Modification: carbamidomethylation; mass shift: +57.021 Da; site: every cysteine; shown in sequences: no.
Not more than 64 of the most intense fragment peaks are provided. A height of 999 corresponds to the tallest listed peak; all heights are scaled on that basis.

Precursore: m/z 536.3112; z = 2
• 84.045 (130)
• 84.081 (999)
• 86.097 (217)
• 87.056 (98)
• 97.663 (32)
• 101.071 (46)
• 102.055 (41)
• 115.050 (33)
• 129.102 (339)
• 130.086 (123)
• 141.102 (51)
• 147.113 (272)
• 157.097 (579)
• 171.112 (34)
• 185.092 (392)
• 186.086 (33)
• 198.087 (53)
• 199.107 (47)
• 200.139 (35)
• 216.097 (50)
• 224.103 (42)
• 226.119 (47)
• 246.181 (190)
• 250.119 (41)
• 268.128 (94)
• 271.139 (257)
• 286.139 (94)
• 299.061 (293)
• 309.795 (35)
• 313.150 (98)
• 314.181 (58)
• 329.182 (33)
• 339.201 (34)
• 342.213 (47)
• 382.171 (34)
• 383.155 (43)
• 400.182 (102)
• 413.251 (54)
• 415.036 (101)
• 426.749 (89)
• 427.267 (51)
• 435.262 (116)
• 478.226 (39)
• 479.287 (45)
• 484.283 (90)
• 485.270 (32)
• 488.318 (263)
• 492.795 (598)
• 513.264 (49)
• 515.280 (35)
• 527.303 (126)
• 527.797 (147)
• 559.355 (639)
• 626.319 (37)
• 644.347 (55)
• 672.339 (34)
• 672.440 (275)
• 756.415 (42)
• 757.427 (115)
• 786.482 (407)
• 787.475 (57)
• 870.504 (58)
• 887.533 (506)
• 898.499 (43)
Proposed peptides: {"SPTNLAK(gg)VK": 0.99}
Mods: a diglycine remnant of ubiquitin on K7; Molecular formula: C46H82N14O15; Calculated monoisotopic mass: 1070.6084 Da; Precursor error: -0.5 ppm; Share of listed intensity explained: 80%; Backbone bonds with an ion: 8 of 8; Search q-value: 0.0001; Neutral mass: 1070.608 Da
Ions assigned:
ion	m/z
imm K-NH3	84.08
imm L/I	86.10
imm N	87.06
y1-H2O	129.10
y1-NH3	130.09
y1	147.11
a2	157.10
int(PT-CO)	171.11
b2	185.09
int(TN-H2O)	198.09
int(PT)	199.11
int(TN)	216.10
y2	246.18
b3-H2O	268.13
b3	286.14
int(PTN)	313.15
int(AK(gg))	314.18
int(TNL)	329.18
int(K(gg)V)	342.21
b4-H2O	382.17
b4-NH3	383.16
b4	400.18
int(AK(gg)V)	413.25
int(LAK(gg))	427.27
y7-H2O++	435.26
y8-NH3++	484.28
a5	485.27
y3	488.32
y8++	492.80
b5	513.26
prec-H2O++	527.30
prec-NH3++	527.80
y4	559.36
y5	672.44
y6	786.48
y7-NH3	870.50
y7	887.53

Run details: Organism: Mus musculus. Sample conditions: material: macrophages; treatment: vehicle (PBS); extract: K-ε-GG ubiquitin remnant peptide enrichment. Peptides were produced with trypsin as the protease. MS/MS on Q Exactive, fragmentation by HCD.